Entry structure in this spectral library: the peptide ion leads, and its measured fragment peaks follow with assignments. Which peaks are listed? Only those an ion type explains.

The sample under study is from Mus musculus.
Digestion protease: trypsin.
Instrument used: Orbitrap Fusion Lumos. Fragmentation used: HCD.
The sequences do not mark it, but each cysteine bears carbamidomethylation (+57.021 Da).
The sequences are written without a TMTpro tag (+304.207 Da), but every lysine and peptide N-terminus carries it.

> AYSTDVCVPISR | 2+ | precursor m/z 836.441
	830.455 <100> "y7"
	842.424 <42> "b5"
	472.288 <30> "y4"
	175.119 <29> "y1"
	376.251 <28> "b1"
	455.261 <24> "y4-NH3"
	1101.521 <23> "b7"
	1296.622 <21> "y11"
	348.258 <18> "a1"
	305.214 <16> "whole tag"
	941.494 <14> "b6"
	1200.582 <13> "b8"
	1133.559 <9> "y10"
	814.428 <8> "a5"
Posterior probability: 99%

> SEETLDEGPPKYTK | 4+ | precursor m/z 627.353
	671.423 <100> "y6^2"
	751.380 <94> "b4"
	622.897 <81> "y5^2"
	447.952 <79> "y6^3"
	650.332 <73> "b3"
	451.320 <64> "y1"
	733.369 <61> "b4-H2O"
	699.934 <60> "y7^2"
	552.367 <45> "y2"
	979.491 <44> "b6"
	715.430 <34> "y3"
	305.214 <33> "whole tag"
	521.290 <32> "b2"
	821.971 <29> "y9^2"
	245.077 <22> "internal DE"
	1165.552 <21> "b8"
	392.246 <17> "b1"
	755.449 <16> "y8-H2O^2"
	764.457 <16> "y8^2"
	229.119 <15> "internal LD"
	415.599 <15> "y5^3"
	1108.532 <14> "b7"
	136.075 <14> "immonium Y"
	574.370 <12> "y4^2"
	217.081 <12> "internal DE-CO"
	622.340 <11> "a3"
	723.383 <10> "a4"
Posterior probability: 99%